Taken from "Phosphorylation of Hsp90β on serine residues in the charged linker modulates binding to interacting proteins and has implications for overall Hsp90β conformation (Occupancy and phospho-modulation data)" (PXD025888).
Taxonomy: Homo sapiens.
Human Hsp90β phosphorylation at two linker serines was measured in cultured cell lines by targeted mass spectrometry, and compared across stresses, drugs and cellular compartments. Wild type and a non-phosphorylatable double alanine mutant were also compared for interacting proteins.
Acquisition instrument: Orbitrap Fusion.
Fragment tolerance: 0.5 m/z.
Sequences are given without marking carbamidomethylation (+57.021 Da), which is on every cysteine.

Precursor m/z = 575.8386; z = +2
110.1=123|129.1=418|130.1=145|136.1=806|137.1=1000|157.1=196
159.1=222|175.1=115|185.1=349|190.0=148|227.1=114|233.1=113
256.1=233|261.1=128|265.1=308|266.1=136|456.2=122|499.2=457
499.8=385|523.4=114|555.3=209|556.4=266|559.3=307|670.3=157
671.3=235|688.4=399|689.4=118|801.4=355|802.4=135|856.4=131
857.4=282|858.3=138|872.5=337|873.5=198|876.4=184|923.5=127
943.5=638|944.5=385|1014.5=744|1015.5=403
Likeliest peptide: K[+8.0142]AAALEFLNR[+10.0083], probability 0.99
Modifications: a heavy SILAC label on K1 and a heavy SILAC label on R10; Protein match: Stress-induced-phosphoprotein 1 (STIP1, P31948); Neutral mass: 1149.663 Da; Residues whose order the peaks leave open: F7-N9
Matched peaks: {"y1": 185.1, "y4": 559.3, "y5": 688.4, "y6": 801.4, "y7": 872.5, "y8": 943.5, "y9": 1014.5, "y5-H2O": 670.3, "y5-NH3": 671.3, "b2-H2O": 190.0, "b3-H2O": 261.1, "y5 13C": 689.4, "y6 13C": 802.4, "y7 13C": 873.5, "y8 13C": 944.5, "y9 13C": 1015.5}